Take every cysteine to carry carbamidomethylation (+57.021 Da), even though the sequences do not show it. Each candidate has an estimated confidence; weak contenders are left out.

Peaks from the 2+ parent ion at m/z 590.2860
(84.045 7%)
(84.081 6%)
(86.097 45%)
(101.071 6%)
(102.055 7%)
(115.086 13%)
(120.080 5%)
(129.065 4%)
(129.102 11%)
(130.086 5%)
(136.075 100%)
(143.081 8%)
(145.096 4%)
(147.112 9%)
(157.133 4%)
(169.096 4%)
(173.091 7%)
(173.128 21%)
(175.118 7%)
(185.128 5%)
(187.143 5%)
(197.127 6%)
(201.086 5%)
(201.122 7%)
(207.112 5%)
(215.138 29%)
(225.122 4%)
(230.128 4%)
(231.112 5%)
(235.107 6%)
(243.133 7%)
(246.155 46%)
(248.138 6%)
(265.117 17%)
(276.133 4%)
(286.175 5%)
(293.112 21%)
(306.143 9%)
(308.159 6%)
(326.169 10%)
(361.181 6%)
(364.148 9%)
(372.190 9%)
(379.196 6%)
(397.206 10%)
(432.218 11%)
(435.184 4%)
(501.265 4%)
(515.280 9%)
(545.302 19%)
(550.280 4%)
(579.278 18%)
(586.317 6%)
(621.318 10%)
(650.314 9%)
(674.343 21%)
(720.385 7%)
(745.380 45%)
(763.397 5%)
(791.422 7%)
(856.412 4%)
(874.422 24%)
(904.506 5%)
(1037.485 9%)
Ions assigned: 175.118 is y1; 246.155 is y2; 361.181 is y3; 432.218 is y4; 545.302 is y5; 674.343 is y6; 745.380 is y7; 874.422 is y8; 1037.485 is y9; 143.081 is b2; 306.143 is b3; 435.184 is b4; 856.412 is y8-H2O; 115.086 is a2; 157.133 is internal LA-CO; 173.091 is internal EA-CO; 185.128 is internal LA; 201.086 is internal EA; 207.112 is internal AY-CO; 215.138 is internal EL-CO; 225.122 is internal EL-H2O; 235.107 is internal AY; 243.133 is internal EL; 265.117 is internal YE-CO; 293.112 is internal YE; 364.148 is internal AYE; 84.045 is E-H2O immonium; 86.097 is L/I immonium; 102.055 is E immonium; 136.075 is Y immonium
Suggested sequence: AAYEAELADAR
Match confidence: 0.99
Modifications: none | Molecular formula: C50H78N14O19 | Monoisotopic mass: 1178.5568 Da | Mass error: +0.6 ppm | Explained intensity: 67% | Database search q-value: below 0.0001 | Species: Sparus aurata | Observed mass: 1178.557 Da | Residues whose order the peaks leave open: none

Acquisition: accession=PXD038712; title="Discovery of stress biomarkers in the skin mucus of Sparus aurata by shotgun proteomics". Biological source: Sparus aurata. Conditions of this sample: material: skin mucus; treatment: hypoxia. The proteins had been digested by trypsin. Tandem mass spectra were obtained on Q Exactive.